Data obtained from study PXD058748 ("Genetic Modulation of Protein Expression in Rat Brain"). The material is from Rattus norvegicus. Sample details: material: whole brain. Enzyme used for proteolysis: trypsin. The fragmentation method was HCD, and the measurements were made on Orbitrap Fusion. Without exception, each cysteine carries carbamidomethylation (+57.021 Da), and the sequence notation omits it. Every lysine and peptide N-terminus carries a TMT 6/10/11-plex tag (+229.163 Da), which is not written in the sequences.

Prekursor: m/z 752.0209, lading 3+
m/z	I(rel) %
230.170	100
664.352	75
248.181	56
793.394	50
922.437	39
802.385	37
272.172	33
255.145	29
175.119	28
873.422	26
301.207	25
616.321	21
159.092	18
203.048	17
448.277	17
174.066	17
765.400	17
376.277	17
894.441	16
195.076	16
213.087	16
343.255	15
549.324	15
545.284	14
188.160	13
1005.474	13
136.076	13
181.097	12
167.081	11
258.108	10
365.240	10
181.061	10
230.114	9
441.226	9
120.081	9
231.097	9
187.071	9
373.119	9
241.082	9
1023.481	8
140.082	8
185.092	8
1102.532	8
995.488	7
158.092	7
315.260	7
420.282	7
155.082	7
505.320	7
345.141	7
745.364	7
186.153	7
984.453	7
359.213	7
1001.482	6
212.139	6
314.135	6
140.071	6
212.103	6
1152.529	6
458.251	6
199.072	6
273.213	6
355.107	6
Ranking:
#1 AFTDEETETQAGEASWPR (0.99)
Molecular formula: C94[13C]4H145N24[15N]O36
Precursor error: +0.9 ppm
Observed mass: 2253.041 Da
Annotated peaks: {"imm. F": 120.08, "y1-NH3": 158.09, "imm. W": 159.09, "y1": 175.12, "internal GE": 187.07, "internal TQ-H2O": 212.10, "internal ET-H2O": 213.09, "internal TQ": 230.11, "whole tag": 230.17, "internal ET": 231.10, "y2-NH3": 255.15, "internal AGE": 258.11, "y2": 272.17, "a1": 273.21, "b1": 301.21, "internal GEAS": 345.14, "a2": 420.28, "y3-NH3": 441.23, "b2": 448.28, "y3": 458.25, "y4": 545.28, "b3": 549.32, "y5": 616.32, "b4": 664.35, "y6": 745.36, "a5": 765.40, "b5": 793.39, "y7": 802.39, "y8": 873.42, "a6": 894.44, "b6": 922.44, "y9-NH3": 984.45, "a7": 995.49, "y9": 1001.48, "b7-H2O": 1005.47, "b7": 1023.48, "y10": 1102.53, "b8": 1152.53}